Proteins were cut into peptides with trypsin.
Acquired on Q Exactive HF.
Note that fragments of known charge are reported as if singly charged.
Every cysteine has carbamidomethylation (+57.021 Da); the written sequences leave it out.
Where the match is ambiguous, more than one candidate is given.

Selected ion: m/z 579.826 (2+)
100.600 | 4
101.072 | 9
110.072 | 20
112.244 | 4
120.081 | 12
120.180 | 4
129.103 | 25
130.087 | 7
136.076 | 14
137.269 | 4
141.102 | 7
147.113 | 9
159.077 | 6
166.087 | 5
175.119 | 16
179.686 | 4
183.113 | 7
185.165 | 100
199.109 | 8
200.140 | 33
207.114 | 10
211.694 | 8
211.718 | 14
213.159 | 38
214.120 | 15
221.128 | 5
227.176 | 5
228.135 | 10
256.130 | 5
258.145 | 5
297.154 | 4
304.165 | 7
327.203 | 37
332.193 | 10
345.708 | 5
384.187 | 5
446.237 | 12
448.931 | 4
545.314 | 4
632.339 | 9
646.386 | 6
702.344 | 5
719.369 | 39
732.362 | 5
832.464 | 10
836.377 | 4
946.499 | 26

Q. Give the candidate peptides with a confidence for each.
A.
#1 IVNISSVNGQK, probability 99%

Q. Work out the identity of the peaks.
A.
ion	m/z
imm. Q	101.072
y1-H2O	129.103
y1-NH3	130.087
y1	147.113
a2	185.165
internal NI-CO	200.140
b2	213.159
internal VN	214.120
internal NI	228.135
y2-NH3	258.145
b3	327.203
y3	332.193
y4	446.237
y6	632.339
y7-NH3	702.344
y7	719.369
y8	832.464
y9	946.499

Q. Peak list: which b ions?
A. b2 and b3.

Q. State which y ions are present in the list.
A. y1, y3, y4, y6, y7, y8 and y9.

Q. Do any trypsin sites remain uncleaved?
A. Zero missed sites.

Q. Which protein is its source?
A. Acetoacetyl-CoA reductase (phaB, P14697), residues 135 to 145.